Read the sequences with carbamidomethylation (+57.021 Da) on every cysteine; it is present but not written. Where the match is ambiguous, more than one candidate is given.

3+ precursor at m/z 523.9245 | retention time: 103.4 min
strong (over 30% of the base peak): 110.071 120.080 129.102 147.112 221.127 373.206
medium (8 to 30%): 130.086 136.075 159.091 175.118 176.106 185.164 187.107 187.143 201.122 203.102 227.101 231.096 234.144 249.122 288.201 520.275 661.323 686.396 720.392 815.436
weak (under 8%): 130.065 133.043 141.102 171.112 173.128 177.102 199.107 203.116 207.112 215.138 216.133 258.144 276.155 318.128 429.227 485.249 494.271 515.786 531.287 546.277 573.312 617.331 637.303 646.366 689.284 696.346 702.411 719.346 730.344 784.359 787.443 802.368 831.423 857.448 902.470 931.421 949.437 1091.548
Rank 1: TFTESFHSLFPEK (confidence 0.99)
Calculated mass: 1568.7511 Da | Protein match: Myg1 exonuclease (MYG1, A0A671Y9K1) | Location: 133-145 | Organism: Sparus aurata
Ion assignments: 110.071 imm H; 120.080 imm F; 129.102 y1-H2O; 130.086 y1-NH3; 147.112 y1; 173.128 int SL-CO; 187.107 y3²⁺; 199.107 int PE-CO; 201.122 int SL; 203.102 int TE-CO; 221.127 a2; 227.101 int PE; 231.096 int TE; 249.122 b2; 258.144 y2-H2O; 276.155 y2; 318.128 int TES; 373.206 y3; 429.227 y7²⁺; 485.249 int FHSL; 520.275 y4; 546.277 y9²⁺; 661.323 y11²⁺; 720.392 y6; 857.448 y7; 1091.548 y9

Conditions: Sampled organism(s): Sparus aurata. Sample conditions: material: skin mucus; treatment: hypoxia. The digest was prepared with trypsin. Instrument | Q Exactive.